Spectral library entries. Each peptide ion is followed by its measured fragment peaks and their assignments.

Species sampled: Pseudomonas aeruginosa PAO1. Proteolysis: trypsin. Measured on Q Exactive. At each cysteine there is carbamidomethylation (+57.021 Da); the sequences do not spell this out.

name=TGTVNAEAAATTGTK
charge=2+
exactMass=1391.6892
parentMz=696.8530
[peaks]
1) 96.859 18
2) 159.076 12 = b2
3) 175.120 10
4) 176.020 13
5) 178.052 11
6) 210.026 11
7) 214.117 12 = internal-VN
8) 242.114 44 = b3-H2O
9) 260.124 43 = b3
10) 313.186 19
11) 341.182 19 = b4-H2O
12) 507.281 11 = y5
13) 649.351 20 = y7
14) 720.393 47 = y8
15) 849.430 61 = y9
16) 871.497 16
17) 920.466 47 = y10
18) 1034.518 100 = y11
Conf.: secure

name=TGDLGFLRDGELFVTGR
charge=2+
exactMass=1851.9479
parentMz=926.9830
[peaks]
1) 129.102 2
2) 136.075 7
3) 158.092 3 = y1-NH3
4) 175.118 16 = y1
5) 199.180 5
6) 201.122 2 = internal-VT
7) 210.024 7
8) 215.137 2
9) 218.094 2
10) 227.174 10
11) 246.089 3
12) 246.155 2
13) 249.158 5
14) 274.102 10 = b3
15) 316.160 6 = y3-NH3
16) 333.187 6 = y3
17) 340.256 2
18) 359.175 2
19) 414.270 3
20) 415.231 2 = y4-NH3
21) 426.201 2 = b5-H2O
22) 432.257 3 = y4
23) 501.278 9
24) 573.263 2 = b6-H2O
25) 579.329 3 = y5
26) 692.404 11 = y6
27) 729.366 3
28) 733.891 5 = y13^2
29) 786.397 15
30) 789.380 2
31) 790.431 100 = y14^2
32) 839.432 2 = y15-NH3^2
33) 847.942 6 = y15^2
34) 860.460 2 = b8
35) 878.469 26 = y8
36) 901.423 2
37) 902.418 2
38) 904.966 24
39) 909.466 2
40) 909.953 2
41) 917.969 14 = prec-H2O^2
42) 918.958 2
43) 975.483 18 = b9
44) 993.493 8 = y9
45) 1112.575 2
46) 1132.563 7 = y10-NH3
47) 1137.602 5
48) 1161.552 9 = b11
49) 1245.662 5 = y11-NH3
50) 1246.648 2
51) 1274.627 7 = b12
52) 1284.677 2
53) 1285.670 2
54) 1290.551 2
55) 1292.571 3
56) 1399.704 2
57) 1400.710 7
58) 1421.716 9 = b13
59) 1449.741 7 = y13-NH3
60) 1492.782 2 = a14
61) 1513.785 3
62) 1520.776 7 = b14
63) 1678.836 5 = b16
64) 1697.844 2
Conf.: secure